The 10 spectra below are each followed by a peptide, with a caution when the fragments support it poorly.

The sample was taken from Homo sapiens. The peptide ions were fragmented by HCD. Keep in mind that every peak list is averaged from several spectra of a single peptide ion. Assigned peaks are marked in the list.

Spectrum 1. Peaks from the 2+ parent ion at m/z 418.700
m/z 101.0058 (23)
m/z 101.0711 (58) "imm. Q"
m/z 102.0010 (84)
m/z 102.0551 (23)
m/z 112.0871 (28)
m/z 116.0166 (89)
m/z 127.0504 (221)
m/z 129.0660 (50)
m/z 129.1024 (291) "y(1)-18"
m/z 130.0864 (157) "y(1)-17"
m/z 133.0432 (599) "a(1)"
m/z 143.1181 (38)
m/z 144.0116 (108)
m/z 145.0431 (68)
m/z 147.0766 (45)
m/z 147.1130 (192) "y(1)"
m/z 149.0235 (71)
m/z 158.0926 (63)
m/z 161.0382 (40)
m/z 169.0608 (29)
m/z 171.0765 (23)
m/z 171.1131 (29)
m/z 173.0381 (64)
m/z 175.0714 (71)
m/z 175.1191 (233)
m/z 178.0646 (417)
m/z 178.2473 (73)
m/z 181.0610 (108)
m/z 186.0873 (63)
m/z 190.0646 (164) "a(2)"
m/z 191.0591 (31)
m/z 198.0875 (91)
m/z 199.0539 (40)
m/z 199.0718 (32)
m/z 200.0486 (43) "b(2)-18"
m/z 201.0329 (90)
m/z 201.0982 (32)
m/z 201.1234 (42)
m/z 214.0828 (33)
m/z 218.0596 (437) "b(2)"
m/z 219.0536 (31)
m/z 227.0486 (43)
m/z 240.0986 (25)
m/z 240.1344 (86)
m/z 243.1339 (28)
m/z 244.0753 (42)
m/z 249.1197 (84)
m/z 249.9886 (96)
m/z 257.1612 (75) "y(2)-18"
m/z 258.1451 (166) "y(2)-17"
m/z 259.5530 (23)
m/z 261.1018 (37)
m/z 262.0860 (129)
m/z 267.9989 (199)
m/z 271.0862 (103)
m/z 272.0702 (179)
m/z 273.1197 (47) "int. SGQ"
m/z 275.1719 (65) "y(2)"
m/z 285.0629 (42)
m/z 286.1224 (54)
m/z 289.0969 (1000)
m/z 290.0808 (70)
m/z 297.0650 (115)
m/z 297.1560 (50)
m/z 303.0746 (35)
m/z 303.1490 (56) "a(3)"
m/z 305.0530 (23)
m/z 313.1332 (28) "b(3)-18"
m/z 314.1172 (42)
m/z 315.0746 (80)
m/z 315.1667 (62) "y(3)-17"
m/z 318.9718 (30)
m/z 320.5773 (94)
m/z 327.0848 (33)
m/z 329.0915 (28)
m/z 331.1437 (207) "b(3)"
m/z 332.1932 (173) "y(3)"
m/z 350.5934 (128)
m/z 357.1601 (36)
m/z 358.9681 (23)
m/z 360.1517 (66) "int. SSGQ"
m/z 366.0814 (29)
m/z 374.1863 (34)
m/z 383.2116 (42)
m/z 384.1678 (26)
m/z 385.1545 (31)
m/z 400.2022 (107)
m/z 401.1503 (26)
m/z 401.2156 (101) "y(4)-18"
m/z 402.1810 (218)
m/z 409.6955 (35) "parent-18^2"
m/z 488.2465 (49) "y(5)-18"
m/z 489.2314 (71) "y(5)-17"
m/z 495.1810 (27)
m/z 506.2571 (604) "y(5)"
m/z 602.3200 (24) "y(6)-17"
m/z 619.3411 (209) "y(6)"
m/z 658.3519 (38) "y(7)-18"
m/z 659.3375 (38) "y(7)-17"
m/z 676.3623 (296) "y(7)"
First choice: C(cam)GLSSGQK
Confidence in the match: very strong, 99%
Not ruled out: none found

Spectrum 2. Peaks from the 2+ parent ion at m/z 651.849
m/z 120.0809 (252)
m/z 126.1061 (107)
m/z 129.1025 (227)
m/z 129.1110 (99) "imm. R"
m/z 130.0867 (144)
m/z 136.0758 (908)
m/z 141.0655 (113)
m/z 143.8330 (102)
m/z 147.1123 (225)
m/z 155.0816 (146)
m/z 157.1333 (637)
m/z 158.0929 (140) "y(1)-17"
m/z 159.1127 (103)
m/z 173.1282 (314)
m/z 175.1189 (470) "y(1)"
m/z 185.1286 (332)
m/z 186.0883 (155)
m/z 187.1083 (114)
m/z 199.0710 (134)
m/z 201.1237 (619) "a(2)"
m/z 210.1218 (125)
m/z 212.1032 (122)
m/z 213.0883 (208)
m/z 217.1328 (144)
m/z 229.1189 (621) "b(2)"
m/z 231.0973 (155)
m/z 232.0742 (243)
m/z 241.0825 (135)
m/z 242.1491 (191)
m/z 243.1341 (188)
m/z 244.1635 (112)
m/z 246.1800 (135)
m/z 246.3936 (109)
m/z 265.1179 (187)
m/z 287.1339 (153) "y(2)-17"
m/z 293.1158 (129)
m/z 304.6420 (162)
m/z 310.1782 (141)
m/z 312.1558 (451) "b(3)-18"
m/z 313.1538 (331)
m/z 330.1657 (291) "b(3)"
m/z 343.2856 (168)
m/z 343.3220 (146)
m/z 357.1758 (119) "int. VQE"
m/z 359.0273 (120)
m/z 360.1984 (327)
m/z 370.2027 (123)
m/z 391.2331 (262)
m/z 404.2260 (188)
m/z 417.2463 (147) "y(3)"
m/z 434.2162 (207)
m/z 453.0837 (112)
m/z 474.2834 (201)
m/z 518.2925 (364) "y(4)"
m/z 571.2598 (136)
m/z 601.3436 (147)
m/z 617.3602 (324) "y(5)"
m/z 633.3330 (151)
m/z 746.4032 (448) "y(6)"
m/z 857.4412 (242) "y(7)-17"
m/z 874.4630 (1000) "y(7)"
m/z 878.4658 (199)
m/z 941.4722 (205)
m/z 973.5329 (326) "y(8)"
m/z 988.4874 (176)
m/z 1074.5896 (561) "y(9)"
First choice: VETVQEVTLER
Confidence in the match: very strong, 99%
Not ruled out: none found

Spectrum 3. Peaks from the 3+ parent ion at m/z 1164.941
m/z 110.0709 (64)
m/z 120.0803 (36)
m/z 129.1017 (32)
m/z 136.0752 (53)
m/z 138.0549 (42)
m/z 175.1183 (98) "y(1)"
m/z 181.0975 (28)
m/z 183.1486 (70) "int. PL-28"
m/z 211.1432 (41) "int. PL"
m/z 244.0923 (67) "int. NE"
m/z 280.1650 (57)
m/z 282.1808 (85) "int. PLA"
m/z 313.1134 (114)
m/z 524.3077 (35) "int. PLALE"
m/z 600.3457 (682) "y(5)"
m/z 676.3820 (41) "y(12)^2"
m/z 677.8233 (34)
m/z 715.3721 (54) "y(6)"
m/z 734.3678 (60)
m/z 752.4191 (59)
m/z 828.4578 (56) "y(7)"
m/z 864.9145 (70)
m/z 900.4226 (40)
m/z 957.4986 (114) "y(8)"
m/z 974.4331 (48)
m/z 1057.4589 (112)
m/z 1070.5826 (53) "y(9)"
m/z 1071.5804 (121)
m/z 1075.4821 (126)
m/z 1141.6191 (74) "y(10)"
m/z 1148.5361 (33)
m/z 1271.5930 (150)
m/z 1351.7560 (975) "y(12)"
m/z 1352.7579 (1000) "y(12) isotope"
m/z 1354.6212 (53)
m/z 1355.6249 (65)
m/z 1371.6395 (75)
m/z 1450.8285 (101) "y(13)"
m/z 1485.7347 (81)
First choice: GATC(cam)GPSAC(cam)ITPVTINESLLVPLALEIDPTVQR
Confidence in the match: strong, 90%
Not ruled out: none found

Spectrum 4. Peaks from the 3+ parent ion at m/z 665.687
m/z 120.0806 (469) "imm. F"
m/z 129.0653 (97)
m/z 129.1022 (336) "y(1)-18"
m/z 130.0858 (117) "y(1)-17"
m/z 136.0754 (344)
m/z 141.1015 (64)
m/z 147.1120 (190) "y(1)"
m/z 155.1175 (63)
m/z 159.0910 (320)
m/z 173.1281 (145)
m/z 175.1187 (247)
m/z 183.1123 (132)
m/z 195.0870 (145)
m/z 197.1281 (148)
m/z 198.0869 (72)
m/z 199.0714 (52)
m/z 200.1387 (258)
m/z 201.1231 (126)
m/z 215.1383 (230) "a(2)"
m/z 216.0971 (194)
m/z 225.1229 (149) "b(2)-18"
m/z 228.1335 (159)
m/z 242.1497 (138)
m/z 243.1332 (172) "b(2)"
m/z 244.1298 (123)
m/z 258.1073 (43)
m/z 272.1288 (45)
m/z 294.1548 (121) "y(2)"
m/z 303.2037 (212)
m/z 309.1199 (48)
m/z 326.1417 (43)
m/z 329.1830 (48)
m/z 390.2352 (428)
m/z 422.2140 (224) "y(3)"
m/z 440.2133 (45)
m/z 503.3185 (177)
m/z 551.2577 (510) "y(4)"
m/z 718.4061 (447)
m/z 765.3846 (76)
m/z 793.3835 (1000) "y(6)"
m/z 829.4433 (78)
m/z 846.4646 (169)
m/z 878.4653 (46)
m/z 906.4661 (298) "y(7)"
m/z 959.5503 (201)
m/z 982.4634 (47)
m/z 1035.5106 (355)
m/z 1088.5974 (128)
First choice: EIFGSLNSLKLEIEQM(ox)K
Confidence in the match: strong, 90%
Not ruled out: none found

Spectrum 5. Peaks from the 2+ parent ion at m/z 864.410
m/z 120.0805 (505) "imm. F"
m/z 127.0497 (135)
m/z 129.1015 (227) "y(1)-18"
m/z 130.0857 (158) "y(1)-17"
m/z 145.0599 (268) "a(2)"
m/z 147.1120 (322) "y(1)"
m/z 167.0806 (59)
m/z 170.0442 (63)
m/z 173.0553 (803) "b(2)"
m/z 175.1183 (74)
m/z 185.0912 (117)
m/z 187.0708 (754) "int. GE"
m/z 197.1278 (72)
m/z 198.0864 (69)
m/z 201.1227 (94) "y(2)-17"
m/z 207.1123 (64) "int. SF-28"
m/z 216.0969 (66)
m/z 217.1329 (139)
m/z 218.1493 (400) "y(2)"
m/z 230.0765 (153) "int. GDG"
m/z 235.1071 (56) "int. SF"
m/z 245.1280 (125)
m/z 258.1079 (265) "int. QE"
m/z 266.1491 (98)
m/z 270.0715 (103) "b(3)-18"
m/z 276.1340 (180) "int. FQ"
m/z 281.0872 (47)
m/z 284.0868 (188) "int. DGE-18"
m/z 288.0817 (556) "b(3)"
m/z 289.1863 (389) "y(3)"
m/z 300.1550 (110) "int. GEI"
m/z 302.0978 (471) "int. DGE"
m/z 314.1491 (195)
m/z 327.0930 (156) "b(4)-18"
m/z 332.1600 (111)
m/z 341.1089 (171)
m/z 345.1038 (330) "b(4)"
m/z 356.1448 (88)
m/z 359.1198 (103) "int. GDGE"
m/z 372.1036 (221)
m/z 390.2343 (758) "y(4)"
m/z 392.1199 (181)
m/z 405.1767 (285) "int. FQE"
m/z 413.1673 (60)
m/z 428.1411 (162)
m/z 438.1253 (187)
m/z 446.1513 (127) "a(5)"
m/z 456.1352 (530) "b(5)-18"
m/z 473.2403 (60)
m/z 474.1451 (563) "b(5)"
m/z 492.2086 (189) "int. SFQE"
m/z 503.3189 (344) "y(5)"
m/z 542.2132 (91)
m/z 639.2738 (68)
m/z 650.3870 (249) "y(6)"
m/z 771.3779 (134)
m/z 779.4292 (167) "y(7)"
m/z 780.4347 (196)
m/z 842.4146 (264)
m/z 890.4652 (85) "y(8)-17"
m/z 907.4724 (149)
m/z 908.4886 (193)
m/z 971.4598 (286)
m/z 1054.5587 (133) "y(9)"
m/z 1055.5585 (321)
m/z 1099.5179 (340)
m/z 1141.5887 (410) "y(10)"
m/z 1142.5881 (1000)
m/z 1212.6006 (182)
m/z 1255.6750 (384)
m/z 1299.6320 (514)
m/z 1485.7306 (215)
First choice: DGDGEISFQEFLTAAK
Confidence in the match: very strong, 99%
Not ruled out: none found

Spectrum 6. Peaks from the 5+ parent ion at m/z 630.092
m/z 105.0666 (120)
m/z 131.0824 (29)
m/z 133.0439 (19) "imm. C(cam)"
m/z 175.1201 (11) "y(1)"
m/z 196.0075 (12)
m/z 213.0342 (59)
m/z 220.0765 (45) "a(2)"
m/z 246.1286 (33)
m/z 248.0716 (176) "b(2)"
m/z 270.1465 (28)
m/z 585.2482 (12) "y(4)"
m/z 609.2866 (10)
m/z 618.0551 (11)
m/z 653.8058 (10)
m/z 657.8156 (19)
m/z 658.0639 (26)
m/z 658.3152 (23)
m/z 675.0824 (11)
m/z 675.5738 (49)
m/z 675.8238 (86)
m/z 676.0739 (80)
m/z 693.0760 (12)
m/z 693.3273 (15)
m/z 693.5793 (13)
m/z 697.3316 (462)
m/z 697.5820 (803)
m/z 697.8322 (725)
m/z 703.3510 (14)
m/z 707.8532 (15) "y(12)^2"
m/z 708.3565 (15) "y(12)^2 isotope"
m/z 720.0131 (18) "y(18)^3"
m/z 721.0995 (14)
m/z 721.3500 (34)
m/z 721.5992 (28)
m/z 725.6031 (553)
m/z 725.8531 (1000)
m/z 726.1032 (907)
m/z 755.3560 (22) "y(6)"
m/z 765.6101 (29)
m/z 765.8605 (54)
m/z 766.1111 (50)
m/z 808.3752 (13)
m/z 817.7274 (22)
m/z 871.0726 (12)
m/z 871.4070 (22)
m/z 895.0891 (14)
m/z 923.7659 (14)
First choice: SC(cam)ISAC(cam)GPRPGRC(cam)C(cam)ITAAPYRGISC(cam)YR
Confidence in the match: weak, 60%
Not ruled out: none found

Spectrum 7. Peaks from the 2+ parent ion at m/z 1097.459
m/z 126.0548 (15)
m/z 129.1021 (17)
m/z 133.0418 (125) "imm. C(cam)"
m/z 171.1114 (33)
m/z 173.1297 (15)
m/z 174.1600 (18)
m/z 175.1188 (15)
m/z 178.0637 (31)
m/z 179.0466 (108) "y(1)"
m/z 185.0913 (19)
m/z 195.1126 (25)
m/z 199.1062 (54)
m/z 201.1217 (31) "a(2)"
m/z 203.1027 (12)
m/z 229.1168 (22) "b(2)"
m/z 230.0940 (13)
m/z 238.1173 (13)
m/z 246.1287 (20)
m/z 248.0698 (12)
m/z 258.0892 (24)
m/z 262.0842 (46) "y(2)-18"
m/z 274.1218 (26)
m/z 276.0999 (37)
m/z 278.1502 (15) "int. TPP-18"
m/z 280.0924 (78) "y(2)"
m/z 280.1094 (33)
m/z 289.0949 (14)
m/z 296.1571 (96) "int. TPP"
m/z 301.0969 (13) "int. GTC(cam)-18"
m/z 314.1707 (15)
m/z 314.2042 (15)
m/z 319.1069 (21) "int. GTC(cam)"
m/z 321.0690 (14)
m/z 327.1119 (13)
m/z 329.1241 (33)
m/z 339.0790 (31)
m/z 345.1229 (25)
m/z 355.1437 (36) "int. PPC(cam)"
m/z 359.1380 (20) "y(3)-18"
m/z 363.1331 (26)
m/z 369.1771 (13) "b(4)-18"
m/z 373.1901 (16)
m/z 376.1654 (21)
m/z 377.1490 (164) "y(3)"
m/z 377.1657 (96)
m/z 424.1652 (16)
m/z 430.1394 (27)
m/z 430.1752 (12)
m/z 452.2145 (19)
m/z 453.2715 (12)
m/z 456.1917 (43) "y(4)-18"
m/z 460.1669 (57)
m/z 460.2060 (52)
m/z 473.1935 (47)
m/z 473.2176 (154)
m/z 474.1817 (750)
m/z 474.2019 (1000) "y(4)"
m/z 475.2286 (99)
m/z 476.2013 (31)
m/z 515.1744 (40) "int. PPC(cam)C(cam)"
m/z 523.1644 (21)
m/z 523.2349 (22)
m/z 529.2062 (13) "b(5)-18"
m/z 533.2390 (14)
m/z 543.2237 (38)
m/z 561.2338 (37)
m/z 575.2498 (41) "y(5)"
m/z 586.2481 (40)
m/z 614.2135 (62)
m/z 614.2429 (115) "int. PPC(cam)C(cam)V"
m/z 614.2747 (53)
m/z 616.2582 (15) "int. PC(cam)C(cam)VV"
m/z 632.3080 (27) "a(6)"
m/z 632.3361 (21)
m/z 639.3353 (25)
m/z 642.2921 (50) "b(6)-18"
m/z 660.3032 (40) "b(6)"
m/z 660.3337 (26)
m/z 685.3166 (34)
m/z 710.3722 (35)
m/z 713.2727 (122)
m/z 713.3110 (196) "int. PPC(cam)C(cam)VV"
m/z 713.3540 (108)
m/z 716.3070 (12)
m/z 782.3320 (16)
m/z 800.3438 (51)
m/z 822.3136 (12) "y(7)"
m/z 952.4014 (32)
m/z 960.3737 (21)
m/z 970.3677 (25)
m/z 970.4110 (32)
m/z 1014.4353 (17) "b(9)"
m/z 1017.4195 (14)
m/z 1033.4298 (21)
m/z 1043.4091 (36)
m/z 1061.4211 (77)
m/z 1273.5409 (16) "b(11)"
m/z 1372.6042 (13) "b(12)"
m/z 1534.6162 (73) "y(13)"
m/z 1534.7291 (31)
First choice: VEGTC(cam)LPPC(cam)C(cam)VVSC(cam)TPPTC(cam)
Confidence in the match: very strong, 99%
Not ruled out: none found

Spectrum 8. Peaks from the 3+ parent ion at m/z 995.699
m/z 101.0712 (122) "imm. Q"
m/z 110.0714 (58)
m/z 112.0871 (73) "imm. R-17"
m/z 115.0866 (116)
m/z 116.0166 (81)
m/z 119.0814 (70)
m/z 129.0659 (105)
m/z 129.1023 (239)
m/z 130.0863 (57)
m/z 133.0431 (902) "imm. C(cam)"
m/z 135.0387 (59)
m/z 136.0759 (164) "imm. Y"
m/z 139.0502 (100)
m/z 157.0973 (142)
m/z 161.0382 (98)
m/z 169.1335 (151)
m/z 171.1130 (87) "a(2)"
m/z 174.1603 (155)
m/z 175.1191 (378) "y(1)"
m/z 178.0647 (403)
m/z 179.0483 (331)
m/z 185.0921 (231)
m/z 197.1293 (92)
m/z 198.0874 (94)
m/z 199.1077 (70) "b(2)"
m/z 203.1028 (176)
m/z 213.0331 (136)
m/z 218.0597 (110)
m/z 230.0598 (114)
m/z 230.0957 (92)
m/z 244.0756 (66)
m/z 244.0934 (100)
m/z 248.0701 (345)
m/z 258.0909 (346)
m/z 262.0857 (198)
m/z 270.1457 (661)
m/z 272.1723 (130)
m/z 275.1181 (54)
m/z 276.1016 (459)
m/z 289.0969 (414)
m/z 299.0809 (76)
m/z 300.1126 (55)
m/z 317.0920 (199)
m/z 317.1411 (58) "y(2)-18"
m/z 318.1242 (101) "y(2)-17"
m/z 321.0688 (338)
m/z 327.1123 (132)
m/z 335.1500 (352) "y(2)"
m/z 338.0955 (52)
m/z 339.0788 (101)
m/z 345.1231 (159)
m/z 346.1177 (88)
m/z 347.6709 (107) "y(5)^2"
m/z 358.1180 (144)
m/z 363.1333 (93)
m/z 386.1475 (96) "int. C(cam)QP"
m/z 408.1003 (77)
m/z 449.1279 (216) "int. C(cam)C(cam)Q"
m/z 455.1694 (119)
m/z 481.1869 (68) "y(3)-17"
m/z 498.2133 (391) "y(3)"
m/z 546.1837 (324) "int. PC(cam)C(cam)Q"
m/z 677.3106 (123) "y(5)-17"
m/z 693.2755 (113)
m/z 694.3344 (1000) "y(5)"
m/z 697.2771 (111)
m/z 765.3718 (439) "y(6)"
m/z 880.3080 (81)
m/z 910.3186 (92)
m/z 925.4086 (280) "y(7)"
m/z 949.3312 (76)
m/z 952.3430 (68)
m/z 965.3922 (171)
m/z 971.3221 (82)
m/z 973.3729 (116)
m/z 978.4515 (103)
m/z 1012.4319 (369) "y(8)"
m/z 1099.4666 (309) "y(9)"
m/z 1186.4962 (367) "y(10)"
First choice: TPC(cam)C(cam)QPTC(cam)C(cam)GSSC(cam)DQSSSC(cam)APVYC(cam)R
Confidence in the match: strong, 90%
Not ruled out: none found

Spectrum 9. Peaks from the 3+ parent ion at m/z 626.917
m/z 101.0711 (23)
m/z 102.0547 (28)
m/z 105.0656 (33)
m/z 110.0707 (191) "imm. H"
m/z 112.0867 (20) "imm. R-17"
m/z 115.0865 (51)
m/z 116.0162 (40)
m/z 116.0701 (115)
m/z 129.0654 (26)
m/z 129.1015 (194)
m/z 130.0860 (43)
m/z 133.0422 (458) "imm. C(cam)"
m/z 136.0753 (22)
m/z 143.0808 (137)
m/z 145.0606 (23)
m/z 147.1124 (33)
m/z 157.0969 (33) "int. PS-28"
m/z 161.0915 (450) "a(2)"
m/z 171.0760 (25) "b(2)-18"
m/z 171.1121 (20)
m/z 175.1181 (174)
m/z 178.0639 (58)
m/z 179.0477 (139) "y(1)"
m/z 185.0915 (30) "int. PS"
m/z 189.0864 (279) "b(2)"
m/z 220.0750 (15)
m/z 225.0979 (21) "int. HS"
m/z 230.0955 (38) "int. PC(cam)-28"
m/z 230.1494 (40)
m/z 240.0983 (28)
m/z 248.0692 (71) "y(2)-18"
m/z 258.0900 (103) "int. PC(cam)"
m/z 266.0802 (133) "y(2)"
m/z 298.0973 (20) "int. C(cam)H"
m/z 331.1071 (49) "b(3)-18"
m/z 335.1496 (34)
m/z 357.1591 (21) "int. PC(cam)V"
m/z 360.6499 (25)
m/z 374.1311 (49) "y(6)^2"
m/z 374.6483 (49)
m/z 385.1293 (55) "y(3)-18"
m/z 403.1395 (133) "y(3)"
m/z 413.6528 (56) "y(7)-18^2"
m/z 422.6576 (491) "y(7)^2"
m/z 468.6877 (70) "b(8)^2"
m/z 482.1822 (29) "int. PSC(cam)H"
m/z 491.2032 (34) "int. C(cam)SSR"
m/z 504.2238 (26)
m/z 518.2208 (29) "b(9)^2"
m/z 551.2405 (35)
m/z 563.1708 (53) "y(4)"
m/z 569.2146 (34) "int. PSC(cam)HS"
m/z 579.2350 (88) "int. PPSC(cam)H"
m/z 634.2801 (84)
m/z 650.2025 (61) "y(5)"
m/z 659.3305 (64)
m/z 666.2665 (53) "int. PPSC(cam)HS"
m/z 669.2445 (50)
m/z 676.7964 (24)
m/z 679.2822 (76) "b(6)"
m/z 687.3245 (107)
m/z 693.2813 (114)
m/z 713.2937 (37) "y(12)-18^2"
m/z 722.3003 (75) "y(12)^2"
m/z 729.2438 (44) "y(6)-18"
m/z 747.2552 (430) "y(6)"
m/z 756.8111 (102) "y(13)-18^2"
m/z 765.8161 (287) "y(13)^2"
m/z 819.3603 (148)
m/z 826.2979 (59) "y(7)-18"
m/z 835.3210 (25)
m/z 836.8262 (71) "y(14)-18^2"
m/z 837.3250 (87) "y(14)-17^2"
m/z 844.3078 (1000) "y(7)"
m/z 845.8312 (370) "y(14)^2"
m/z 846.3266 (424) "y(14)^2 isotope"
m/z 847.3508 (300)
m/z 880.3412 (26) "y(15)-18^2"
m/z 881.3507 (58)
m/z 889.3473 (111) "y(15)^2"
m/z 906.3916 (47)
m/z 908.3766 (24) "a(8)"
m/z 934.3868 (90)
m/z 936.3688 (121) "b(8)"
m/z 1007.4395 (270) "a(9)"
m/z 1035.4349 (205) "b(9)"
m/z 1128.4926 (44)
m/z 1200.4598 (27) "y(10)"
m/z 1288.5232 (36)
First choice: TSC(cam)SSRPC(cam)VPPSC(cam)HSC(cam)
Confidence in the match: very strong, 99%
Not ruled out: none found

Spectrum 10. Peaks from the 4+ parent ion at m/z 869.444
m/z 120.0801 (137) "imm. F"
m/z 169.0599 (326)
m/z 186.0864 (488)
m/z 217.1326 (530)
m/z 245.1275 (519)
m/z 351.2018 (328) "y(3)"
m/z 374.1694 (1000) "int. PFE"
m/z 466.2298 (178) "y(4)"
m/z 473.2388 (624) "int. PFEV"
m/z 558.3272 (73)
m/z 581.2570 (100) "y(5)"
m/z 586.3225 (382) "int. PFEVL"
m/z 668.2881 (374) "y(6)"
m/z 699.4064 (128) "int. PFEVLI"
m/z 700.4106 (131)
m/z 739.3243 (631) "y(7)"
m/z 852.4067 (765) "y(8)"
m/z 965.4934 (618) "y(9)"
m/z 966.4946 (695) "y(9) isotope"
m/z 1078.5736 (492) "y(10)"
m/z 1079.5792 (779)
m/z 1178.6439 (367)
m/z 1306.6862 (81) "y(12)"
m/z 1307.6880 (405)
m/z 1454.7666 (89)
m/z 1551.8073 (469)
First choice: SWGREERGPGVPFQRGQPFEVLIIASDDGFK
Confidence in the match: strong, 90%
Not ruled out: none found